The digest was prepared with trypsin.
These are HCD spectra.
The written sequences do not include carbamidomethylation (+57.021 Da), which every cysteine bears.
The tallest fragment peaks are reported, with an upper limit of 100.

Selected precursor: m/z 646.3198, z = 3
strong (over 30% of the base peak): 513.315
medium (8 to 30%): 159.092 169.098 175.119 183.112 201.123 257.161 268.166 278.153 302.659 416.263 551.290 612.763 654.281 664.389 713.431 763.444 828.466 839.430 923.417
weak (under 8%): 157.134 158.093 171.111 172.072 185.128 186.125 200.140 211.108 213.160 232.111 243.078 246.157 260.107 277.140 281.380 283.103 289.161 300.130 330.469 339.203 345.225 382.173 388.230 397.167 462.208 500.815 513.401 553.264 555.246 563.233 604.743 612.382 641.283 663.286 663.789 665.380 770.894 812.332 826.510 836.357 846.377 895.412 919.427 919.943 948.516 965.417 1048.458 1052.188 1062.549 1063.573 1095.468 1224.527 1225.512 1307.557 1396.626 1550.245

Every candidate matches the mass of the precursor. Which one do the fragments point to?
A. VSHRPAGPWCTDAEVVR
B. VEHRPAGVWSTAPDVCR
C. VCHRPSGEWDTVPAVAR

VCHRPSGEWDTVPAVAR, listed as C.

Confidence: confident, 99%
Fragment assignments: y5 (513.315) | b11-H2O^2 (654.281) | y1 (175.119) | y7 (713.431) | b10^2 (612.763) | imm(W) (159.092) | y5^2 (257.161) | b8 (923.417) | internal TV (201.123) | y15^2 (839.430) | internal TV-H2O (183.112) | y8 (828.466) | internal PA (169.098) | internal VPA (268.166) | y4 (416.263) | b4 (553.264) | y6 (612.382) | internal PAVA (339.203) | b10 (1224.527) | y14^2 (770.894) | b8^2 (462.208) | b2 (260.107) | y3 (345.225) | b11^2 isotope (663.789) | b11^2 (663.286) | b11-H2O (1307.557) | y1-NH3 (158.093) | a2 (232.111) | y2 (246.157) | b3 (397.167) | y16^2 (919.427) | b9^2 (555.246) | b4^2 (277.140)